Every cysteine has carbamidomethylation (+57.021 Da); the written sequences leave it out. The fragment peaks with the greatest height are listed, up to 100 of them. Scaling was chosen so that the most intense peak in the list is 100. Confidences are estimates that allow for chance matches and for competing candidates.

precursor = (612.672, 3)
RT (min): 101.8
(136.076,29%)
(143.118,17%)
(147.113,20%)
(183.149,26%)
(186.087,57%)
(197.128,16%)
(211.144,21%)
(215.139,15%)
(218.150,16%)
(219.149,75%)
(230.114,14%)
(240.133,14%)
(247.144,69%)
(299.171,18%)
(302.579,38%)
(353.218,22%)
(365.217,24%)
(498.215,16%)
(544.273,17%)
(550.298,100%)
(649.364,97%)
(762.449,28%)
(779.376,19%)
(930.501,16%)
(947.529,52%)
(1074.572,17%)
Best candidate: VFVSAASGAVGQLVGQFAK (strong, 90%)
Modifications: none | Formula: C84H134N22O24 | Theoretical neutral mass: 1834.9941 Da | Explained intensity: 69% | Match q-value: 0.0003 | Observed mass: 1834.994 Da | Residues whose order the peaks leave open: V1-F2, V3-V10, G11-Q12, G15-Q16
Ions assigned: 550.298 (y5); 649.364 (y6); 219.149 (a2); 247.144 (b2); 186.087 (int. GQ); 947.529 (y9); 762.449 (y7); 365.217 (y3); 147.113 (y1); 299.171 (int. GQL); 218.150 (y2); 930.501 (y9-17); 230.114 (int. SAA)

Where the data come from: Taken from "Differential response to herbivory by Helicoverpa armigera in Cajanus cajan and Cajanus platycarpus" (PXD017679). The biological source of the sample is Cajanus cajan. The sample: material: leaf. Proteins were proteolysed with trypsin. Recorded on Q Exactive HF.